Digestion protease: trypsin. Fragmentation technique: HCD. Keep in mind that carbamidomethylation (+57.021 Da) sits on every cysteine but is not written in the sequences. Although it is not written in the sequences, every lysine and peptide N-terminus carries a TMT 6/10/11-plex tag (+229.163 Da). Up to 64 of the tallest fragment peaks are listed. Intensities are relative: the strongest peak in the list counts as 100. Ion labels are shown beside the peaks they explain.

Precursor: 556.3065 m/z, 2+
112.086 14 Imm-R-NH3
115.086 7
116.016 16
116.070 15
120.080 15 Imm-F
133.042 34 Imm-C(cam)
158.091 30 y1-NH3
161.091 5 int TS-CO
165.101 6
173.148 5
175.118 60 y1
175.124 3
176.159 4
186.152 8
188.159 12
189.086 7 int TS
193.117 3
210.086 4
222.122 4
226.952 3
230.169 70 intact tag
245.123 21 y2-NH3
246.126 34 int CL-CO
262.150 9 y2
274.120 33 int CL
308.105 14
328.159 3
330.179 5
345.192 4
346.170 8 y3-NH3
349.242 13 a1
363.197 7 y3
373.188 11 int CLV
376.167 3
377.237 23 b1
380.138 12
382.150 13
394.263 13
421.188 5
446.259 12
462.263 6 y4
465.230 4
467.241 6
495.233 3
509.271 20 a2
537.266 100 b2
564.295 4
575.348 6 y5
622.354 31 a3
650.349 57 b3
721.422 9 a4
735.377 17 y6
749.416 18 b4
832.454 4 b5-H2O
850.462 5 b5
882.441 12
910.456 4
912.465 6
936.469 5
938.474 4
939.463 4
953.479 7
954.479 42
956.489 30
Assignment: FCLVTSR
How sure: firm, 99%
Modifications: only the fixed ones
Molecular formula: C46[13C]4H83N12[15N]O13S
Bond coverage: 6 of 6
Precursor neutral mass: 1110.598 Da
Residues the ladder does not order: none